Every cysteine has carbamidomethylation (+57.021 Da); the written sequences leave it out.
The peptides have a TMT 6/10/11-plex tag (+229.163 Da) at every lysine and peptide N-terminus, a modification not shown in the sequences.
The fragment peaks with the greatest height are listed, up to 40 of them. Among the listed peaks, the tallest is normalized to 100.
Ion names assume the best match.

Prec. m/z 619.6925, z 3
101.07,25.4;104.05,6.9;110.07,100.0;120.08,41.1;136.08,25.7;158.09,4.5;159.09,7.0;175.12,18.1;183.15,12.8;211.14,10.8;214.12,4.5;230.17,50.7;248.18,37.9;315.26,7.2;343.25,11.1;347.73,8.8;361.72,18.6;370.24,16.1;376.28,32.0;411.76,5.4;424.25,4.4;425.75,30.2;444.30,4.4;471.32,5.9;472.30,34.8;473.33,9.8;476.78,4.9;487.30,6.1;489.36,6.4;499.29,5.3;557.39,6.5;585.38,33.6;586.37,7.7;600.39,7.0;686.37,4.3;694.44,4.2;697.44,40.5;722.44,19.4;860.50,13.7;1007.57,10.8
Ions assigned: 101.07 imm. Q; 110.07 imm. H; 120.08 imm. F; 136.08 imm. Y; 158.09 y1-17; 175.12 y1; 183.15 int. PL-28; 211.14 int. PL; 214.12 int. VN; 230.17 whole tag; 315.26 a1; 343.25 b1; 361.72 b4^2; 424.25 int. PLVN; 425.75 b5^2; 444.30 a2; 472.30 b2; 487.30 y4; 499.29 b6^2; 557.39 a3; 585.38 b3; 600.39 y5; 694.44 a4; 697.44 y6; 722.44 b4; 860.50 y7; 1007.57 y8
Match: LEIHQFYPLVNVR
Estimated confidence: 0.99
Mods: only the fixed ones
Formula: C85[13C]4H138N21[15N]O21
Monoisotopic mass: 1856.0511 Da
Mass error: +2.4 ppm
Taxon: Oreochromis niloticus
Observed mass: 1856.056 Da

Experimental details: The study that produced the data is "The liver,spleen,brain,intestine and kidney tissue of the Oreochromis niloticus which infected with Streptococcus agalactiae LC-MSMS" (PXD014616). Taxon: Oreochromis niloticus niloticus. Peptides were generated by digestion with trypsin. Instrument = Q Exactive; fragmentation = HCD.